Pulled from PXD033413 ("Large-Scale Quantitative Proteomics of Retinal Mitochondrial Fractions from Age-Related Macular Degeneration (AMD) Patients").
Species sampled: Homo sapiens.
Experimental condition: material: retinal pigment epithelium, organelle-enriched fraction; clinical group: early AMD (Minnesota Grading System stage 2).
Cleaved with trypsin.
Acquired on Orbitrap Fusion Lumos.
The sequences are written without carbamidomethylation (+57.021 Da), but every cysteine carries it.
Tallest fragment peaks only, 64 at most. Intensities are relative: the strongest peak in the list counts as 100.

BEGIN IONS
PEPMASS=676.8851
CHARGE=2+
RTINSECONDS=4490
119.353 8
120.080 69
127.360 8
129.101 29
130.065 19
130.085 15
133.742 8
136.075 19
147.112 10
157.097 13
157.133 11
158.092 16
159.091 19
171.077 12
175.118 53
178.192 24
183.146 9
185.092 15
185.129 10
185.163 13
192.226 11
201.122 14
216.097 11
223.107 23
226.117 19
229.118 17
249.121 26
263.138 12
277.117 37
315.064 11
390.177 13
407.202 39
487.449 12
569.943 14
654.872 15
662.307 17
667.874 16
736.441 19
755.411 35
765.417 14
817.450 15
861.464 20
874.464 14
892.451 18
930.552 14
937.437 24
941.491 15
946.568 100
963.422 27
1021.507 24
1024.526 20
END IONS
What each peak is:
mz,ion
175.118,y1 +R
736.441,y6
946.568,y8 +PL
407.202,b3 +SYR
817.450,b7
930.552,b8 +L
158.092,y1-17
390.177,b3-17
223.107,a2
667.874,p-18^2+
120.080,Imm-F
136.075,Imm-Y
Best match: SYRPLTVLTFR
Probability correct: 0.99
PTMs: none
Theoretical neutral mass: 1351.7612 Da
Precursor error: -4.1 ppm
Intensity explained: 38%
Observed mass: 1351.756 Da